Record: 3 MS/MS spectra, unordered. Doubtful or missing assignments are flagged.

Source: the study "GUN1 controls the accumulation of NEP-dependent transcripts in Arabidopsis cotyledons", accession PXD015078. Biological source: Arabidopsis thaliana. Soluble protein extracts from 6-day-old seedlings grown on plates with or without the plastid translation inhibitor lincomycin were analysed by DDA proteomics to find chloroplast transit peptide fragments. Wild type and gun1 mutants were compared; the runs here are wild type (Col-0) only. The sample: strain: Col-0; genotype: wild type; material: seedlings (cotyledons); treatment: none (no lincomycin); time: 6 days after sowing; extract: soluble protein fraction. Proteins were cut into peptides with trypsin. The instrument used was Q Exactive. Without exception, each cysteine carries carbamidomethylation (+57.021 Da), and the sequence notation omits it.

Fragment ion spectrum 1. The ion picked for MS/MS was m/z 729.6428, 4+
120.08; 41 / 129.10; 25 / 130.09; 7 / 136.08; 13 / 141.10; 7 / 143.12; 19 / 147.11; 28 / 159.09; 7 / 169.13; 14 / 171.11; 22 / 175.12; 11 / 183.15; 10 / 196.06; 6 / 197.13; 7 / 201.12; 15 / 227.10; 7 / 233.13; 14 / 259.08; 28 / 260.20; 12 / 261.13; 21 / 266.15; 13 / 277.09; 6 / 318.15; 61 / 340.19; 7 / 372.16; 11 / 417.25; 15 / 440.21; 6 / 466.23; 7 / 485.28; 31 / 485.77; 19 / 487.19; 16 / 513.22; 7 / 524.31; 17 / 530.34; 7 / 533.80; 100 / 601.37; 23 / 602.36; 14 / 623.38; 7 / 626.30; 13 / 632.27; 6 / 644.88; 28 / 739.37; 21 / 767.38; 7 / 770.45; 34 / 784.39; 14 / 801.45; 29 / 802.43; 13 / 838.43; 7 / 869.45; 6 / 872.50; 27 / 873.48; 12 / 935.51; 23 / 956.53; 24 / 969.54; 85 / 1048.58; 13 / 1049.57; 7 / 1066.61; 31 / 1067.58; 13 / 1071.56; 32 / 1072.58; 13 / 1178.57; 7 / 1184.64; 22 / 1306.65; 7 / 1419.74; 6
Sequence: GIM(+15.99)LGADQPVILHM(+15.99)LDIPPAAEALNGVK
Assignment confidence: probable, 90%
Mods: oxidation on M3 and oxidation on M14
Bonds covered: 10 of 27
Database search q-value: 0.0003
Residues whose order the peaks leave open: G1-I2, L4-I17, A21-E22, N25-V27
Peaks accounted for: 533.80 = y(11)^2; 969.54 = y(10); 318.15 = b(3); 485.28 = y(10)^2; 1066.61 = y(11); 801.45 = y(8); 147.11 = y(1); 872.50 = y(9); 129.10 = y(1)-H2O; 601.37 = y(6); 171.11 = b(2); 261.13 = IM(+15.99) internal; 143.12 = a(2); 417.25 = y(4); 169.13 = PV-CO internal; 233.13 = IM(+15.99)-CO internal; 802.43 = b(15)-H2O^2; 1048.58 = y(11)-H2O; 266.15 = PPA internal; 372.16 = GADQ internal; 1049.57 = y(11)-NH3; 513.22 = HM(+15.99)LD internal; 197.13 = PV internal; 130.09 = y(1)-NH3; 466.23 = PPAAE internal; 530.34 = y(5); 440.21 = DQPV internal

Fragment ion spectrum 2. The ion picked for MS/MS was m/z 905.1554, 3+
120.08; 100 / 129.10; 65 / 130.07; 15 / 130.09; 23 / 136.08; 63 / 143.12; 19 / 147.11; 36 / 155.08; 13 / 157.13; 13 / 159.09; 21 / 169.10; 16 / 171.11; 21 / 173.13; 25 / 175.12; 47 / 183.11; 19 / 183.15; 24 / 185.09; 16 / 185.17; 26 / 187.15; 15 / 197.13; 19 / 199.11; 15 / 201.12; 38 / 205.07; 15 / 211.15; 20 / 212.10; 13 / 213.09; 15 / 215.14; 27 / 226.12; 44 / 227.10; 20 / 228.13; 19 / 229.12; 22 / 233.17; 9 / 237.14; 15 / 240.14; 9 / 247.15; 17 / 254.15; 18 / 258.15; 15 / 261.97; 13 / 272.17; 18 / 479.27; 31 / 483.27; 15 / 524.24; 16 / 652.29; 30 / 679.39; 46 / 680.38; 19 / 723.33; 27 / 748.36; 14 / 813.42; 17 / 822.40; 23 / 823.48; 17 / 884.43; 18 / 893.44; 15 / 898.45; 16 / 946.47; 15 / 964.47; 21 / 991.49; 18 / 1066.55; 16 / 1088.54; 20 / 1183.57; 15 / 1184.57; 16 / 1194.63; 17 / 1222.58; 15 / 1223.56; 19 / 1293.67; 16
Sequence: VFVHVSTEIAAHEVEEIGVEHLLR
Assignment confidence: possible, 45%
Peaks accounted for: 120.08 = Imm-F; 175.12 = y(1); 1088.54 = b(20)^2; 1194.63 = y(10); 247.15 = b(2); 823.48 = y(7); 1066.55 = y(19)^2; 483.27 = b(4)

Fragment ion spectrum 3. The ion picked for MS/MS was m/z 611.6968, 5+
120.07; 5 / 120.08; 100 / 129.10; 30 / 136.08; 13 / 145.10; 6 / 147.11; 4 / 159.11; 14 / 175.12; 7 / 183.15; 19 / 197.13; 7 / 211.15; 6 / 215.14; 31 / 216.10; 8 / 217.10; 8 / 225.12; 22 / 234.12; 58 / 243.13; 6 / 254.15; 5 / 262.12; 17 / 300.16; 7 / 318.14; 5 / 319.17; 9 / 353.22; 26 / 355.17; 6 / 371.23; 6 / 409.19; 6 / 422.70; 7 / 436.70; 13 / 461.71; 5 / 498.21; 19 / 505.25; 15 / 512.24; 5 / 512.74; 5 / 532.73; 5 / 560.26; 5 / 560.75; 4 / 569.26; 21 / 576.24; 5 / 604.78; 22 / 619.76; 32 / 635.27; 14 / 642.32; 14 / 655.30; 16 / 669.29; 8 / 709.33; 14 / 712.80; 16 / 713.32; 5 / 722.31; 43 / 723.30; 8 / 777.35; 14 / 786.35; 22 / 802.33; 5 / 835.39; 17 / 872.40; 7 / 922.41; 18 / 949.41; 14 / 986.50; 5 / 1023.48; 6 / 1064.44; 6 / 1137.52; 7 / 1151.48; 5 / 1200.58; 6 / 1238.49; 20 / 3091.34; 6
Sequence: ELGVPIVM(+15.99)HDYLTGGFTANTSLSHYCR
Assignment confidence: probable, 90%
Mods: oxidation on M8
Bonds covered: 12 of 26
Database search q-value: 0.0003
Residues whose order the peaks leave open: E1-L2, V4-F16, Y25-C26
Peaks accounted for: 120.08 = Imm-F; 722.31 = y(5); 215.14 = a(2); 225.12 = b(2)-H2O; 604.78 = y(10)^2; 569.26 = y(9)^2; 498.21 = y(3); 183.15 = PI-CO internal; 922.41 = y(7); 835.39 = y(6); 262.12 = GGF internal; 655.30 = y(11)^2; 709.33 = PIVM(+15.99)HD internal; 777.35 = y(14)-NH3^2; 635.27 = y(4); 136.08 = Imm-Y; 216.10 = NT internal; 175.12 = y(1); 300.16 = b(3); 1137.52 = y(9); 197.13 = VP internal; 211.15 = PI internal; 1023.48 = y(8); 243.13 = b(2); 318.14 = y(4)^2; 461.71 = y(7)^2; 512.74 = y(8)^2 isotope; 254.15 = GVP internal; 560.26 = y(9)-H2O^2; 512.24 = y(8)^2; 560.75 = y(9)-NH3^2